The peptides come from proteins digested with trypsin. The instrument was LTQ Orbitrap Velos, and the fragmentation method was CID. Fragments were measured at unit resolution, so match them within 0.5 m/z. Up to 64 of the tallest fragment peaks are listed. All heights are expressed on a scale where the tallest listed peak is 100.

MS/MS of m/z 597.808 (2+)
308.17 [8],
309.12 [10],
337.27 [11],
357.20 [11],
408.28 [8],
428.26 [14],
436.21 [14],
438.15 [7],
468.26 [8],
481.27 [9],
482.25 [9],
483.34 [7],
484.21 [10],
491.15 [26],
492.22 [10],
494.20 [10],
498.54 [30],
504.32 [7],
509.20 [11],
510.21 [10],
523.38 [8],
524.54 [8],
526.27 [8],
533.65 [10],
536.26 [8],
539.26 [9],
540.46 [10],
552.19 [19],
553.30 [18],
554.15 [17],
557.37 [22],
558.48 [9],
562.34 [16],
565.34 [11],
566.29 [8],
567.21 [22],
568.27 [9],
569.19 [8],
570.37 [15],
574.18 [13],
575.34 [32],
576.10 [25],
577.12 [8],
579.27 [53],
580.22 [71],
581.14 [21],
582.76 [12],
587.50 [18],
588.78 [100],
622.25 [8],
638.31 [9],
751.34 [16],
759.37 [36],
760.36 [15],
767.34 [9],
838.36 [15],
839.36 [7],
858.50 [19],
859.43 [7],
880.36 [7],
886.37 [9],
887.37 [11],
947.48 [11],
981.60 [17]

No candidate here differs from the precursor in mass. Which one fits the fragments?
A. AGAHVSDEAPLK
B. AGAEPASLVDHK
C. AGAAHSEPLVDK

The answer is A.

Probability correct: 99%
Ions assigned: y3 +PLK at 357.20, y4 +A at 428.26, y5 +E at 557.37, y7 +SD at 759.37, y8 +V at 858.50, y11++ +GAH at 562.34, b5 at 436.21, b6 +S at 523.38, b7 +D at 638.31, b8 +E at 767.34, b9 +A at 838.36, b10++ +P at 468.26, y5-H2O at 539.26, a4 at 309.12, a5 at 408.28, parent-H2O++ at 588.78, y5 iso1 at 558.48, y7 iso1 at 760.36, b9 iso1 at 839.36, y8 iso1 at 859.43